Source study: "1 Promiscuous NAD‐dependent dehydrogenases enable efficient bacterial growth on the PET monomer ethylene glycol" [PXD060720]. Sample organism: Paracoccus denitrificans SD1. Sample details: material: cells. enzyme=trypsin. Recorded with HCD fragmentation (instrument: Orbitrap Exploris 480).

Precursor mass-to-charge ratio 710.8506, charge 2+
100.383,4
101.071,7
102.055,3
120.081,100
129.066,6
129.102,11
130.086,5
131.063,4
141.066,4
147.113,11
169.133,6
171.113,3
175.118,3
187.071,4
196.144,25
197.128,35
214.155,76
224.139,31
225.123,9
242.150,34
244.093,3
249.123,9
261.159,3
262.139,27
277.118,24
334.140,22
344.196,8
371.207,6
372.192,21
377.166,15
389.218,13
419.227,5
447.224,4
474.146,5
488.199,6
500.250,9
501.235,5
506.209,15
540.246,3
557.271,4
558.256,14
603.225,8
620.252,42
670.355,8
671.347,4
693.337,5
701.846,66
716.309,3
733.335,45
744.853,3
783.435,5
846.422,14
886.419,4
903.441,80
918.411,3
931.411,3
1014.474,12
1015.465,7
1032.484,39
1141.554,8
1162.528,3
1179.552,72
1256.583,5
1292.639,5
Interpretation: QLFEGLLNEDDK (confidence 0.99)
Modified residues: none; Elemental formula: C62H97N15O23; Theoretical neutral mass: 1419.6882 Da; Bonds covered: 11 of 11; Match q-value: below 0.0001
Marked peaks:
147.113	y1
262.139	y2
377.166	y3
506.209	y4
620.252	y5
733.335	y6
846.422	y7
903.441	y8
1032.484	y9
1179.552	y10
1292.639	y11
242.150	b2
389.218	b3
129.102	y1-18
130.086	y1-17
488.199	y4-18
603.225	y5-17
716.309	y6-17
886.419	y8-17
1014.474	y9-18
1015.465	y9-17
1162.528	y10-17
224.139	b2-18
225.123	b2-17
371.207	b3-18
372.192	b3-17
500.250	b4-18
501.235	b4-17
557.271	b5-18
558.256	b5-17
670.355	b6-18
783.435	b7-18
1141.554	b10-18
1256.583	b11-18
101.071	a1
214.155	a2
701.846	precursor-18(2+)
171.113	int GL
187.071	int EG
244.093	int NE
249.123	int FE-28
261.159	int LF
277.118	int FE
334.140	int FEG
447.224	int LFEG
474.146	int NEDD
102.055	imm E
120.081	imm F